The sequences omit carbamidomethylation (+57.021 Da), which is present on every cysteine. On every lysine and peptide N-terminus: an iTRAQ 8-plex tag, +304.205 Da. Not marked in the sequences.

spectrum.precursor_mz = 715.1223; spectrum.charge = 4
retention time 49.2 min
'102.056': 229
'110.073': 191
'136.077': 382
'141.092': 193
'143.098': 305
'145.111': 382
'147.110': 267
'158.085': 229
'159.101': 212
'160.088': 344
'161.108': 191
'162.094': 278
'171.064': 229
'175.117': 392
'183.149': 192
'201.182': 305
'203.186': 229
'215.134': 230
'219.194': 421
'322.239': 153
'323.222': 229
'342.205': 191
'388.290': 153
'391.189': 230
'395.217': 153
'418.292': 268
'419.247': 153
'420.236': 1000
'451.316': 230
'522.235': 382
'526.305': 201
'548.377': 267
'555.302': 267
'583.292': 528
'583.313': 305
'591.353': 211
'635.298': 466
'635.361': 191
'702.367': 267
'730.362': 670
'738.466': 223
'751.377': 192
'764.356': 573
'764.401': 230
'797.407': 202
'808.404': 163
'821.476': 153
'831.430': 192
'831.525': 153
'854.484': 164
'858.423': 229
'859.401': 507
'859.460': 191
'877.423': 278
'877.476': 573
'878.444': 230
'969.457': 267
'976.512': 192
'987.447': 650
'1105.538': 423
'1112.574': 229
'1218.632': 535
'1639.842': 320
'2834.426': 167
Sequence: DYFEQYGKIEVIEIMTDR
Confidence in the match: 99%
PTMs: only the fixed ones; Share of listed intensity explained: 42%; Cleavages seen: 14 of 17; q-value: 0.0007; Observed mass: 2856.460 Da; Residues whose order the peaks leave open: G7-K8, E13-I14, T16-D17
Assigned peaks:
'102.056': 229 = ?
'110.073': 191 = ?
'136.077': 382 = immonium Y
'141.092': 193 = ?
'143.098': 305 = ?
'145.111': 382 = ?
'147.110': 267 = ?
'158.085': 229 = ?
'159.101': 212 = ?
'160.088': 344 = ?
'161.108': 191 = ?
'162.094': 278 = ?
'171.064': 229 = ?
'175.117': 392 = y1+
'183.149': 192 = ?
'201.182': 305 = ?
'203.186': 229 = ?
'215.134': 230 = ?
'219.194': 421 = ?
'322.239': 153 = ?
'323.222': 229 = ?
'342.205': 191 = ?
'388.290': 153 = ?
'391.189': 230 = y3+
'395.217': 153 = ?
'418.292': 268 = ?
'419.247': 153 = ?
'420.236': 1000 = b1+
'451.316': 230 = ?
'522.235': 382 = y4+
'526.305': 201 = ?
'548.377': 267 = ?
'555.302': 267 = a2+
'583.292': 528 = ?
'583.313': 305 = b2+
'591.353': 211 = ?
'635.298': 466 = ?
'635.361': 191 = ?
'702.367': 267 = a3+
'730.362': 670 = b3+
'738.466': 223 = ?
'751.377': 192 = ?
'764.356': 573 = y6+
'764.401': 230 = ?
'797.407': 202 = ?
'808.404': 163 = ?
'821.476': 153 = ?
'831.430': 192 = ?
'831.525': 153 = ?
'854.484': 164 = y12++
'858.423': 229 = ?
'859.401': 507 = b4+
'859.460': 191 = ?
'877.423': 278 = y7+
'877.476': 573 = ?
'878.444': 230 = ?
'969.457': 267 = b5-H2O+
'976.512': 192 = y8+
'987.447': 650 = b5+
'1105.538': 423 = y9+
'1112.574': 229 = ?
'1218.632': 535 = y10+
'1639.842': 320 = b8+
'2834.426': 167 = ?

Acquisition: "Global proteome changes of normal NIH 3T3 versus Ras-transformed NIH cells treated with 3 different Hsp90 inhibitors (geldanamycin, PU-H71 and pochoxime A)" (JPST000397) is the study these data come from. Species of origin: Mus musculus. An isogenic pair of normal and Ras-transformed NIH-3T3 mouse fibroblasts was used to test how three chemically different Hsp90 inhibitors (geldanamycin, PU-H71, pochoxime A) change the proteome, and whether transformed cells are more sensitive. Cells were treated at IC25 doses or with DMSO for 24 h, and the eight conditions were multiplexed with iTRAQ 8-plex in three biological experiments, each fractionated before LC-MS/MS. Digest: trypsin. Measurements were performed with TripleTOF 5600 as the instrument.